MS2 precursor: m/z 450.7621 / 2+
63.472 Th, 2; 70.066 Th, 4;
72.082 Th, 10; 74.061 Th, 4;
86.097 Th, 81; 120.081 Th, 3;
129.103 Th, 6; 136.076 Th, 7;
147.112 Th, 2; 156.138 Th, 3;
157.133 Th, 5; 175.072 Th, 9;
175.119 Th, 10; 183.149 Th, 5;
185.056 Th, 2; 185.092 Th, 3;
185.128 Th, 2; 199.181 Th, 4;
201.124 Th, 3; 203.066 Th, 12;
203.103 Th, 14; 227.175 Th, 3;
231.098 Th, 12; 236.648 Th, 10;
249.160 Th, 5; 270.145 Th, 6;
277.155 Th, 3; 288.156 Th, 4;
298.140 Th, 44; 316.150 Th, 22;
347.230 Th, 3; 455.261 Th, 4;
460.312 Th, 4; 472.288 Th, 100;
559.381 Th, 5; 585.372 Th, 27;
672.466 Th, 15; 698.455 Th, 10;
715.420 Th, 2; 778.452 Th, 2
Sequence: DSLLPSIR - 95%
Elemental formula: C39H69N11O13 | Calculated mass: 899.5076 Da | Error: +2.2 ppm | Backbone bonds with an ion: 4 of 7 | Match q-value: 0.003 | Measured neutral mass: 899.510 Da | Termini: one end was not made by the enzyme | Order not fixed by the main ion series: D1-S2, P5-I7
Annotated peaks:
63.472 Th, 2 [?]; 70.066 Th, 4 [immonium P];
72.082 Th, 10 [?]; 74.061 Th, 4 [?];
86.097 Th, 81 [immonium L/I]; 120.081 Th, 3 [?];
129.103 Th, 6 [?]; 136.076 Th, 7 [?];
147.112 Th, 2 [?]; 156.138 Th, 3 [?];
157.133 Th, 5 [?]; 175.072 Th, 9 [a2];
175.119 Th, 10 [y1]; 183.149 Th, 5 [?];
185.056 Th, 2 [b2-18]; 185.092 Th, 3 [PS internal];
185.128 Th, 2 [?]; 199.181 Th, 4 [LL-28 internal];
201.124 Th, 3 [SL internal]; 203.066 Th, 12 [b2];
203.103 Th, 14 [?]; 227.175 Th, 3 [LL internal];
231.098 Th, 12 [?]; 236.648 Th, 10 [y4^2];
249.160 Th, 5 [?]; 270.145 Th, 6 [?];
277.155 Th, 3 [?]; 288.156 Th, 4 [a3];
298.140 Th, 44 [b3-18]; 316.150 Th, 22 [b3];
347.230 Th, 3 [?]; 455.261 Th, 4 [y4-17];
460.312 Th, 4 [?]; 472.288 Th, 100 [y4];
559.381 Th, 5 [?]; 585.372 Th, 27 [y5];
672.466 Th, 15 [?]; 698.455 Th, 10 [y6];
715.420 Th, 2 [?]; 778.452 Th, 2 [?]

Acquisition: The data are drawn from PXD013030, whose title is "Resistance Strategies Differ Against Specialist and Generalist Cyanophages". Sample conditions: organism: Synechococcus; treatment: cyanophage infection. The sample was digested using trypsin. Fragment spectra were generated by HCD and measured on Q Exactive.